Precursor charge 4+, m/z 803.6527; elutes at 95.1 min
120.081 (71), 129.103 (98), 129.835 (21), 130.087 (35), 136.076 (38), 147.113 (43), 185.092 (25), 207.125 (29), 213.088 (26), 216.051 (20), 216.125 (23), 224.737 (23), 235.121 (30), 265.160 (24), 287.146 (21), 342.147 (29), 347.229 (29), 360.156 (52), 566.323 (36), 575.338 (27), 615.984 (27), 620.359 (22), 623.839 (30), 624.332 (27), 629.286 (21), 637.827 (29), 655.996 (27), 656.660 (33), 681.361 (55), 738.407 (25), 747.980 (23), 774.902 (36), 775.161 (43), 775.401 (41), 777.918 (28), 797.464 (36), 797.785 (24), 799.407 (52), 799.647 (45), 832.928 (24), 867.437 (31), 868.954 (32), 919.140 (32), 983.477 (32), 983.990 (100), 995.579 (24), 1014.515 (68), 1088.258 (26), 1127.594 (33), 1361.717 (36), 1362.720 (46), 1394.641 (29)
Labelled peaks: 147.113 y1, 347.229 y3, 575.338 y5, 738.407 y6, 867.437 y7, 1014.515 y8, 1127.594 y9, 1361.717 y11, 681.361 y11^2+, 983.477 y17^2+, 655.996 y17^3+, 774.902 y27^4+, 213.088 b2, 360.156 b3, 623.839 b11^2+, 129.103 y1-18, 130.087 y1-17, 342.147 b3-18, 185.092 a2, 799.407 p-17^4+, 207.125 int(PH-28), 235.121 int(PH), 120.081 imm(F), 136.076 imm(Y), 1362.720 y11 M+1
Peptide candidates:
* DPFVKNTKGKMPSDYAAPHIFEYVESLK, 90%
Chemical formula: C148H223N35O43S | Source protein: Ankyrin repeat domain-containing protein 11 isoform X1 (LOC113494010, A0A7E5VHW3) | Position in protein: 156-183

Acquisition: Derived from Trichoplusia ni. Digestion protease: Asp-N. Fragment spectra were generated by HCD and measured on Orbitrap Exploris 480.